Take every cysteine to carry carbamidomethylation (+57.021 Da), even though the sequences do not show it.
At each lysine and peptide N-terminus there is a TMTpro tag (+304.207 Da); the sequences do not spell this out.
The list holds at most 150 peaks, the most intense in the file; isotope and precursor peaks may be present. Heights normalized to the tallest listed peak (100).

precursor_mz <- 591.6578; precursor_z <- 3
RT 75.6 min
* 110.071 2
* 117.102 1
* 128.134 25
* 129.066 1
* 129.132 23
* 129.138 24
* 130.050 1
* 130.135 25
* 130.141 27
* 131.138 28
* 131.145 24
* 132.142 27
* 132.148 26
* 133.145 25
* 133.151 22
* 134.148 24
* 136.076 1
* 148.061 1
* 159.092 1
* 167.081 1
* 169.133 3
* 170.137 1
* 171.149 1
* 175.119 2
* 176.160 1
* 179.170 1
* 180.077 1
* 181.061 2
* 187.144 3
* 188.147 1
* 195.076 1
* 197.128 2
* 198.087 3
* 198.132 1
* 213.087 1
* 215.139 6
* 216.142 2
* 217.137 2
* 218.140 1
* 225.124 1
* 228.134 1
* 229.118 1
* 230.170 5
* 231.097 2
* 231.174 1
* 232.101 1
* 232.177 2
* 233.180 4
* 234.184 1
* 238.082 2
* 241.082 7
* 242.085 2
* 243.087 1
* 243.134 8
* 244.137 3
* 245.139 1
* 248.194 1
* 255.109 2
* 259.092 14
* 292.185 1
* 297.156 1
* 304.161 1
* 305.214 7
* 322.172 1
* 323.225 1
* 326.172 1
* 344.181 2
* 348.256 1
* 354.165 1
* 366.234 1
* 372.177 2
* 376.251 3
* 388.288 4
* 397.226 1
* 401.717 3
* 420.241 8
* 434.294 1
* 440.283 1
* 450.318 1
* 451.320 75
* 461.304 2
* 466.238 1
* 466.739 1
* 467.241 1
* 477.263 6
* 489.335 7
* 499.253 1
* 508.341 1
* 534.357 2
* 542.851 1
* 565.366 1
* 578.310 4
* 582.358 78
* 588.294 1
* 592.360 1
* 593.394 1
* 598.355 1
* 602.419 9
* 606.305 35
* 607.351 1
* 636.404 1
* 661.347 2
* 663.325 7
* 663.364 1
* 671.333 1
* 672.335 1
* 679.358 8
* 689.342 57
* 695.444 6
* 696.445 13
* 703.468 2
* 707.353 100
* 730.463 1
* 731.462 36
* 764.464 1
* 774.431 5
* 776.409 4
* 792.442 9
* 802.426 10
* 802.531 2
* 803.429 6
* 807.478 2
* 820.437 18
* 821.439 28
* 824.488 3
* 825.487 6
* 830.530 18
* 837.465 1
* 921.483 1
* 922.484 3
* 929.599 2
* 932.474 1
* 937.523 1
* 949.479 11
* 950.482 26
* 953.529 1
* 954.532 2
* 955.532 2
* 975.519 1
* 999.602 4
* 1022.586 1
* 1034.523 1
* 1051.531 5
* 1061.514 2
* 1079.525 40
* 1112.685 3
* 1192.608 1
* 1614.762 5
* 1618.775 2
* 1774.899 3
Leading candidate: DGETLEELMK
Confidence: 99%
Chemical formula: C64[13C]14H131N13[15N]4O26S; Explained intensity: 72%; Cleavages seen: 9 of 9; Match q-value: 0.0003; Protein: Plastin-3 (Pls3, Q63598); Organism: Rattus norvegicus; Observed mass: 1771.952 Da; Order taken from the database: none
Matched peaks: 707.353 (b4+), 582.358 (y2+), 451.320 (y1+), 689.342 (b4-H2O+), 606.305 (b3+), 131.138 (reporter ion), 130.141 (reporter ion), 132.142 (reporter ion), 132.148 (reporter ion), 130.135 (reporter ion), 133.145 (reporter ion), 128.134 (reporter ion), 134.148 (reporter ion), 129.138 (reporter ion), 131.145 (reporter ion), 129.132 (reporter ion), 133.151 (reporter ion), 820.437 (b5+), 259.092 (internal-EE), 949.479 (b6+), 802.426 (b5-H2O+), 792.442 (a5+), 420.241 (b1+), 679.358 (a4+), 243.134 (internal-LE), 305.214 (tag ion), 241.082 (internal-EE-H2O), 695.444 (y3+), 215.139 (internal-TL), 803.429 (b5-H2O+ 13C), 477.263 (b2+), 578.310 (a3+), 187.144 (internal-TL-CO), 824.488 (y4+), 244.137 (internal-LE 13C), 231.097 (internal-ET), 372.177 (internal-LEE), 242.085 (internal-EE-H2O 13C), 216.142 (internal-TL 13C), 197.128 (internal-TL-H2O), 344.181 (internal-ETL), 354.165 (internal-LEE-H2O), 326.172 (internal-ETL-H2O), 213.087 (internal-ET-H2O), 953.529 (y5+), 921.483 (a6+), 588.294 (b3-H2O+), 188.147 (internal-TL-CO 13C), 225.124 (internal-LE-H2O), 434.294 (y1-NH3+), 243.087 (internal-EE-H2O 13C2), 232.101 (internal-ET 13C), 245.139 (internal-LE 13C2)

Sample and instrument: Source species: Rattus norvegicus. Recorded for this sample: material: hippocampus; time: aged (70 weeks old at start); tmt mix: ethanol gavage and water gavage rats; fraction: 15. The proteins underwent trypsin digestion. Source instrument: Q Exactive HF.